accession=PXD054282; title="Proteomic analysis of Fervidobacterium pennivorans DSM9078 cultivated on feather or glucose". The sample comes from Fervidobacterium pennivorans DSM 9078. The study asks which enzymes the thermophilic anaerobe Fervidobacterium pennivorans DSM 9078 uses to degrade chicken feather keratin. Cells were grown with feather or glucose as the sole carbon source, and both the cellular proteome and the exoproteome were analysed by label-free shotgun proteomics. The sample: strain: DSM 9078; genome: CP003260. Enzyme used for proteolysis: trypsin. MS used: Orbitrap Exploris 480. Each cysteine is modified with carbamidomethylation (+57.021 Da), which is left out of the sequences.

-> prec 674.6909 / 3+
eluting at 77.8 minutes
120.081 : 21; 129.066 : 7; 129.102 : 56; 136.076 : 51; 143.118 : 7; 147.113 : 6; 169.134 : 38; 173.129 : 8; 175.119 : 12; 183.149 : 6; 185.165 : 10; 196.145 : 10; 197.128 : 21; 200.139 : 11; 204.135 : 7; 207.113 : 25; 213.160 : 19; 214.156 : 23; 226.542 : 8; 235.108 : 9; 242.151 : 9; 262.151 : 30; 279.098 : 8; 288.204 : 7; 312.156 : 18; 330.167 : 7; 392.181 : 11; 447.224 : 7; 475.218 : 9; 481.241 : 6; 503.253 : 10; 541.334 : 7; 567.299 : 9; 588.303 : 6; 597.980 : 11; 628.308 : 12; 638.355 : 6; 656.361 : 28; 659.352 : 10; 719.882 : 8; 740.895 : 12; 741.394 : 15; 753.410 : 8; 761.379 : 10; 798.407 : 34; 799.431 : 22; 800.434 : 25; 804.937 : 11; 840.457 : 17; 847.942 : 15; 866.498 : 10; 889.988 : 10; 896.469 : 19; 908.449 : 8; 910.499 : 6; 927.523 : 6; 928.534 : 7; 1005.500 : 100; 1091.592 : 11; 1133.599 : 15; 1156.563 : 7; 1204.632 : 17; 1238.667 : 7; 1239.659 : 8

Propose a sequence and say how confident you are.
KAVEIDPINSDVLFNYGK
P(correct): 0.99

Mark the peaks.
129.10 [y1-H2O], 136.08 [imm(Y)], 656.36 [b6], 120.08 [imm(F)], 840.46 [y7], 741.39 [y6], 628.31 [y5], 200.14 [b2], 866.50 [b8], 753.41 [b7], 541.33 [b5], 204.14 [y2], 1156.56 [y10], 147.11 [y1], 481.24 [y4], 638.36 [b6-H2O]

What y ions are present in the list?
y1, y2, y4, y5, y6, y7 and y10.

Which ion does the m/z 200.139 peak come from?
Assignment for m/z 200.139: b2, i.e. the first 2 residues (KA), charge 1+.

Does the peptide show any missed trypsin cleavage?
The sequence shows 1: after K1.